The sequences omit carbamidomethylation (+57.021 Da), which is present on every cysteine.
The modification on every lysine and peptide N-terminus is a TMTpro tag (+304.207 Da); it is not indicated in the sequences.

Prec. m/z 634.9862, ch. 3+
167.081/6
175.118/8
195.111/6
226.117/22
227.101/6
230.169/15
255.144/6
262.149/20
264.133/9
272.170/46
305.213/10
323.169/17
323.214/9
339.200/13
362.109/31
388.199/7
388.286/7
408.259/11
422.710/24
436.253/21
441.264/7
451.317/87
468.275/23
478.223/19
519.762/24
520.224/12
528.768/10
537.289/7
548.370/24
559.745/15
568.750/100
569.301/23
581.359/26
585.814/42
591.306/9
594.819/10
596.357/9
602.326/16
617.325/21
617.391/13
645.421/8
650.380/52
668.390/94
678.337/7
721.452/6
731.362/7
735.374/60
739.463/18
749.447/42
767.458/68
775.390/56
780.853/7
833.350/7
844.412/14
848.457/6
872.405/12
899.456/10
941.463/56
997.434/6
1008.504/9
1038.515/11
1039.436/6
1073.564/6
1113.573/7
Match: YLSVPPS[Phospho]PSISESR, 0.99
Chemical formula: C75[13C]7H133N18[15N]2O29P | Precursor error: -4.9 ppm | Matched intensity: 57% | Cleavages seen: 11 of 13 | Neutral mass: 1901.937 Da | Order not fixed by the main ion series: P6-S7, S11-E12
Fragment matches: 175.12 (y1); 195.11 (internal-PP); 262.15 (y2); 305.21 (intact tag); 362.11 (internal-PPS[Phospho]); 388.20 (y7^2); 422.71 (y8-H3PO4^2); 468.28 (b1); 478.22 (y4); 519.76 (y10-H3PO4^2); 520.22 (y9^2); 559.75 (y10-H2O^2); 568.75 (y10^2); 581.36 (b2); 591.31 (y5); 602.33 (p-H3PO4^3); 650.38 (b3-H2O); 668.39 (b3); 678.34 (y6); 739.46 (a4); 749.45 (b4-H2O); 767.46 (b4); 775.39 (y7); 844.41 (y8-H3PO4); 941.46 (y9-H3PO4); 1038.52 (y10-H3PO4); 1039.44 (y9)

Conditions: Recorded for this sample: fraction: 1. Digested with trypsin. The method of fragmentation was HCD.